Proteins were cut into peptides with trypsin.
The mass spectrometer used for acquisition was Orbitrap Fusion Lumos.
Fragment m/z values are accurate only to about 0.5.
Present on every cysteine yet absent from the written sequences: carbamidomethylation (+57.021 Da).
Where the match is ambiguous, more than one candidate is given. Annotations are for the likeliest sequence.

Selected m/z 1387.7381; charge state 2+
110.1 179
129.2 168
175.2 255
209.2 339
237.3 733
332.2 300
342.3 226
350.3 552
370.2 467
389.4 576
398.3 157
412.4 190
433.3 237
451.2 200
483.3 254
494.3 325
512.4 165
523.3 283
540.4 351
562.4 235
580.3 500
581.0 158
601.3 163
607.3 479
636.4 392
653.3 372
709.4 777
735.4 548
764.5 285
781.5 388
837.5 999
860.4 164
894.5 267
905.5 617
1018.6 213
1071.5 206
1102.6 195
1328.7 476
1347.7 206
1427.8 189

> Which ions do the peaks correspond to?
175.2 (y1), 209.2 (a2), 237.3 (b2), 332.2 (b3-18), 350.3 (b3), 389.4 (y3), 433.3 (b4-18), 451.2 (b4), 562.4 (b5-18), 580.3 (b5), 709.4 (b6), 837.5 (b7), 860.4 (y8), 1071.5 (b9), 1102.6 (y10), 1328.7 (y12), 1347.7 (b11), 1427.8 (y13)

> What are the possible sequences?
HVITEEKPHYIVPEIEAIATDTLR (near certain)

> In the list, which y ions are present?
y1, y3, y8, y10, y12 and y13.